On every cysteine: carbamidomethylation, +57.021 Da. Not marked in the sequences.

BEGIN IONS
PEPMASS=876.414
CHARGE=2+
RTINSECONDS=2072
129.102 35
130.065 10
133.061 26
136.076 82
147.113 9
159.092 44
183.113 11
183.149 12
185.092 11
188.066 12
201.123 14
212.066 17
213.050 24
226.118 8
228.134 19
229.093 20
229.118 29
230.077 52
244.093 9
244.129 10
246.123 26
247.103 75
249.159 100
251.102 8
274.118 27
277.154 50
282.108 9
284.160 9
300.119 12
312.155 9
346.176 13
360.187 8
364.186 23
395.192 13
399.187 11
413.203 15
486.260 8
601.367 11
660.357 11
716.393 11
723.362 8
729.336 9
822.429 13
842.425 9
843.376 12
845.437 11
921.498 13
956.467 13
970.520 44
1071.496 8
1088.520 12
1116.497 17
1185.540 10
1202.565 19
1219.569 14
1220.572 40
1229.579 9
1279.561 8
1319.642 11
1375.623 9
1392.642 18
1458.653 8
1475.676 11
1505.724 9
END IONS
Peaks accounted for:
mz,ion
133.061,y1 +N
247.103,y2 +N
360.187,y3 +I
601.367,y5 +KL
716.393,y6 +D
845.437,y7 +E
1088.520,y9 +NE
1202.565,y10 +N
1475.676,y12 +SW
277.154,b2 +LY
364.186,b3 +S
1279.561,b10
1392.642,b11 +L
1505.724,b12 +I
229.093,y2-18
230.077,y2-17
956.467,y8-18
1071.496,y9-17
1185.540,y10-17
1458.653,y12-17
729.336,y12-18(2+)
346.176,b3-18
1375.623,b11-17
249.159,a2
228.134,int. IN
244.093,int. NE
244.129,int. DK
246.123,int. SW-28
251.102,int. YS
274.118,int. SW
136.076,imm(Y)
159.092,imm(W)
Proposed peptides:
1) LYSWNNEEDKLINN (confidence 99%)
Modified residues: none
Formula: C77H114N20O27
Calculated monoisotopic mass: 1750.8162 Da
Matched intensity: 61%
Backbone bonds with an ion: 11 of 13
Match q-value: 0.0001
Protein: Ketol-acid reductoisomerase (NADP(+)) (ilvC, C7GFH3)
Order taken from the database: L1-Y2, N6-E7

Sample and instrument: Sample from Roseburia intestinalis L1-82. The study asks how the gut Firmicute Roseburia intestinalis degrades dietary β-mannans. Cultures grown on YCFA with glucose or acetylated galactoglucomannan (AcGGM) as sole carbon source were compared by label-free proteomics of gel-fractionated proteins. Conditions of this sample: strain: L1-82; genome: PRJNA30005; medium: YCFA with 0.5% glucose; time: mid-exponential phase. Proteolysis: trypsin. Instrument used: Q Exactive. Fragmentation used: HCD.